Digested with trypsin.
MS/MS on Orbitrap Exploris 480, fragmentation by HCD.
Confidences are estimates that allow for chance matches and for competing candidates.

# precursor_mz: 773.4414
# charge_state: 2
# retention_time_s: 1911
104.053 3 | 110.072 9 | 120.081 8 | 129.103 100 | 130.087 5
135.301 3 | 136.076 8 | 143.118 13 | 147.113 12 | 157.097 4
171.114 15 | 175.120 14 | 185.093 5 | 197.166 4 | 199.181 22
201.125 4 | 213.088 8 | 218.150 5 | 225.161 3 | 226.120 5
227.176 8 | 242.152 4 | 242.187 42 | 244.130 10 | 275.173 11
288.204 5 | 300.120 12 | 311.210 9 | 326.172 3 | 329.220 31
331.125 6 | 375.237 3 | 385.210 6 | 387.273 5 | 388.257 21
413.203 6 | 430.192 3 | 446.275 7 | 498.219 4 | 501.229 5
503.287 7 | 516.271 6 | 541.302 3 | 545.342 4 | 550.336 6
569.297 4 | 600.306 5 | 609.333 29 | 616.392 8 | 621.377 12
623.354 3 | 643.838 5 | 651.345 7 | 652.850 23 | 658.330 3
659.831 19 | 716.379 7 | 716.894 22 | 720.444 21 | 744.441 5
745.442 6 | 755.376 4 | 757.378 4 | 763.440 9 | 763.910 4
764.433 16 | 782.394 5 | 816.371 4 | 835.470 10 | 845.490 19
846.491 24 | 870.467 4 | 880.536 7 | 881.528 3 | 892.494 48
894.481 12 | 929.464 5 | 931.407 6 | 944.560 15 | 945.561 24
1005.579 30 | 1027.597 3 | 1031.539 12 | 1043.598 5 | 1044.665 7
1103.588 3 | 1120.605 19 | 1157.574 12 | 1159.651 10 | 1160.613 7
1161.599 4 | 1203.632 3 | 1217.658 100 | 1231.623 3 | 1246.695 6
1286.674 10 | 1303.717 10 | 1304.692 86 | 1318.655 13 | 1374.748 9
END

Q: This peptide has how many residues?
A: Its length is 14 residues.

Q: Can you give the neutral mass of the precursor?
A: With 1.00728 as the proton mass, (m/z − 1.00728) × 2 = 1544.868 Da.

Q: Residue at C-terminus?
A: R, arginine.

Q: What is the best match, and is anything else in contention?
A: LKSPDLGDVAYVLR
Confidence: 0.99

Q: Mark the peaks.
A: y1 at 175.120, y2 at 288.204, y3 at 387.273, y4 at 550.336, y5 at 621.377, y6 at 720.444, y7 at 835.470, y8 at 892.494, y9 at 1005.579, y10 at 1120.605, y11 at 1217.658, y11++ at 609.333, y12 at 1304.692, y12++ at 652.850, y13++ at 716.894, b2 at 242.187, b3 at 329.220, b5 at 541.302, y10-NH3 at 1103.588, y12-H2O at 1286.674, y12-H2O++ at 643.838, b2-NH3 at 225.161, b3-H2O at 311.210, precursor-H2O++ at 764.433, internal-LG-CO at 143.118, internal-SP-CO at 157.097, internal-LG at 171.114, internal-SP at 185.093, internal-PD at 213.088, internal-SPD at 300.120, internal-PDL at 326.172, internal-LGDV at 385.210, internal-SPDL at 413.203, internal-PDLGD at 498.219, immonium Y at 136.076
Further peaks fit a co-eluting peptide: LISAEHMFIDIGAK, 2+, precursor 772.91. Ions: y1 at 147.113, y2 at 218.150, b2 at 227.176, y3 at 275.173, y4 at 388.257, y5 at 503.287, b6 at 651.345, y7 at 763.440, b7 at 782.394, y8 at 894.481, b8 at 929.464, y9 at 1031.539, b10 at 1157.574, y11 at 1231.623, y12 at 1318.655